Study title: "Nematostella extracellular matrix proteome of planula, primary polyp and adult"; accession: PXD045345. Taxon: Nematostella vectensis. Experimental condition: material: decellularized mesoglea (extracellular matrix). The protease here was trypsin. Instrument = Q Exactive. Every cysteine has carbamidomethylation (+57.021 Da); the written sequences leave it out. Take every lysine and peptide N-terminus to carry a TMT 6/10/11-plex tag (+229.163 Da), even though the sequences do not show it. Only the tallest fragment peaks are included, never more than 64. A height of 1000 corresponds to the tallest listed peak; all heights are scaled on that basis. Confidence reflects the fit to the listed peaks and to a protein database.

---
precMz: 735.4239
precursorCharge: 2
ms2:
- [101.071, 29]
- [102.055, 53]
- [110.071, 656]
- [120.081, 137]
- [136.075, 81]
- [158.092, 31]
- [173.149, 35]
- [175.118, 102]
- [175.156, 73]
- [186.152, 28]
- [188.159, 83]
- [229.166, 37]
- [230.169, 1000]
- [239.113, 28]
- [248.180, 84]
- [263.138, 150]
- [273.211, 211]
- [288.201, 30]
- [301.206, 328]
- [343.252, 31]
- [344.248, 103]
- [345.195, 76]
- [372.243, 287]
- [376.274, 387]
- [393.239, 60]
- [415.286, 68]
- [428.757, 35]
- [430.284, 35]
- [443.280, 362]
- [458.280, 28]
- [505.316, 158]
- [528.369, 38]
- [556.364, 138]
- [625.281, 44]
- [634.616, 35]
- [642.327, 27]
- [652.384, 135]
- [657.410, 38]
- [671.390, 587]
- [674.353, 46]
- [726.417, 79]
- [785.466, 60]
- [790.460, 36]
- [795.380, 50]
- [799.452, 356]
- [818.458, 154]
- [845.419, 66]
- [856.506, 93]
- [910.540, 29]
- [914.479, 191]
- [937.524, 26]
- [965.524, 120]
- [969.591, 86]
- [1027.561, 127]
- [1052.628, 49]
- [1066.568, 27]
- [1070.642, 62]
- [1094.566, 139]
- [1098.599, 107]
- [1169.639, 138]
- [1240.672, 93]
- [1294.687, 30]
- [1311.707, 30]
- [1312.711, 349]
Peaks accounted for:
376.274 → y1 +K
505.316 → y2 +E
652.384 → y3 +F
799.452 → y4 +F
914.479 → y5 +D
1027.561 → y6 +L
1098.599 → y7 +A
1169.639 → y8 +A
301.206 → b1 +A
372.243 → b2 +A
443.280 → b3 +A
556.364 → b4 +L
671.390 → b5 +D
818.458 → b6 +F
965.524 → b7 +F
1094.566 → b8 +E
273.211 → a1
344.248 → a2
415.286 → a3
528.369 → a4
790.460 → a6
1066.568 → a8
726.417 → prec-18^2
102.055 → immonium E
120.081 → immonium F
230.169 → whole tag
Candidates:
1) AAALDFFEK [99%]
Modifications: only the fixed ones | Calculated mass: 1468.8332 Da | Error: +0.1 ppm | Explained intensity: 65% | Termini: one end was not made by the enzyme | Order taken from the database: none